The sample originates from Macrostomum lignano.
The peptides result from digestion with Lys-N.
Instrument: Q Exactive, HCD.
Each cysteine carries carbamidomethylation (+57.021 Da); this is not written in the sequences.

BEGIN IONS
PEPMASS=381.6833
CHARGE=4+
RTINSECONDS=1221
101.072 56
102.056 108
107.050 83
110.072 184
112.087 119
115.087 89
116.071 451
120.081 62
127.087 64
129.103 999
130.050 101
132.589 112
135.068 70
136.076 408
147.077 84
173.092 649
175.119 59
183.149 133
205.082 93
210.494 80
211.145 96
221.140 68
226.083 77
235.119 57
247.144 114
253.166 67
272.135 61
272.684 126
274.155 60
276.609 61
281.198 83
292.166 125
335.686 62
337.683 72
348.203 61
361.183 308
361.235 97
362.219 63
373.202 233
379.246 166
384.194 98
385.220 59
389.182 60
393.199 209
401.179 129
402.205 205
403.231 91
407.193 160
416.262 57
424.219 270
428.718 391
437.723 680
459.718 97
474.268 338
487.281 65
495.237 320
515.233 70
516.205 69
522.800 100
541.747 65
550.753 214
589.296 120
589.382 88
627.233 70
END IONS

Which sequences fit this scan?
KYDQDERDLRDA
Confidence in the match: almost certain, 99%

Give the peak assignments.
y2 = 205.082, y3 = 361.183, y4 = 474.268, y5 = 589.296, y6^2 = 373.202, y7^2 = 437.723, y8^2 = 495.237, b2 = 292.166, b3 = 407.193, y7-H2O^2 = 428.718, y9-NH3^2 = 550.753, b2-H2O = 274.155, b3-H2O = 389.182, internal-RDL = 385.220, internal-DER = 401.179, internal-DERD = 516.205, immonium Q = 101.072, immonium E = 102.056, immonium R-NH3 = 112.087, immonium Y = 136.076

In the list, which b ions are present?
b2 and b3.

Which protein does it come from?
EF-hand domain-containing protein (BOX15_Mlig012703g3, A0A267H0I8), residues 117 to 128 (not unique: other genes encoding it, 2).

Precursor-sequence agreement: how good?
Expected m/z 381.6826; deviation +1.9 ppm.